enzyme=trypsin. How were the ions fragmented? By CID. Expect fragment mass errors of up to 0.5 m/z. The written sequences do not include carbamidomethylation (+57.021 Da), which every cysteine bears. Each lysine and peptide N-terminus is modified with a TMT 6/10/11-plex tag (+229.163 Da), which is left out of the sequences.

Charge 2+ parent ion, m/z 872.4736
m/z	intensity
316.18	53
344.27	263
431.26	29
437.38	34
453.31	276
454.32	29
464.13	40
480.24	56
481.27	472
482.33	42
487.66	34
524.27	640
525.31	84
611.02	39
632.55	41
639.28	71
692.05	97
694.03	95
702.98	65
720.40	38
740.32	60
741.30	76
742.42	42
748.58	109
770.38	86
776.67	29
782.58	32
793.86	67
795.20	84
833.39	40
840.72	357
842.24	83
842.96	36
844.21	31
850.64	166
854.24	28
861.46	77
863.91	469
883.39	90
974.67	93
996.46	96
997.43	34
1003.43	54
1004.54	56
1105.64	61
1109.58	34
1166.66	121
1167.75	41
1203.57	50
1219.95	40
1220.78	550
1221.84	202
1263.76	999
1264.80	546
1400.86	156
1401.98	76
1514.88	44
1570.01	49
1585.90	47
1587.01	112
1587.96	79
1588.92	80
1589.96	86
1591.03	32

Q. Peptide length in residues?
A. Residues: 13.

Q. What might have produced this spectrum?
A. NHPGLLLMDTTFR [confident]

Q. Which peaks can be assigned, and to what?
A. a1 (316.18) | b1 (344.27) | a2 (453.31) | b2-NH3 (464.13) | b2 (481.27) | b2 iso1 (482.33) | y4 (524.27) | y4 iso1 (525.31) | y11²⁺ (632.55) | y5 (639.28) | y12-H2O²⁺ (692.05) | a5 (720.40) | b5 (748.58) | y6 (770.38) | b6 (861.46) | p-H2O²⁺ (863.91) | y7 (883.39) | b7 (974.67) | y8 (996.46) | y8 iso1 (997.43) | b8 (1105.64) | y9 (1109.58) | y10 (1166.66) | y10 iso1 (1167.75) | b9-NH3 (1203.57) | b9 (1220.78) | b9 iso1 (1221.84) | y11 (1263.76) | y11 iso1 (1264.80) | y12 (1400.86) | y12 iso1 (1401.98) | b12 (1570.01)

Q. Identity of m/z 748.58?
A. The ion observed at m/z 748.58 is b5. It represents the first 5 residues (NHPGL), charge 1+.

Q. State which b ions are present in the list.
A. b1, b2, b5, b6, b7, b8, b9 and b12.

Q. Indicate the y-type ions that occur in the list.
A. y4, y5, y6, y7, y8, y9, y10, y11 and y12.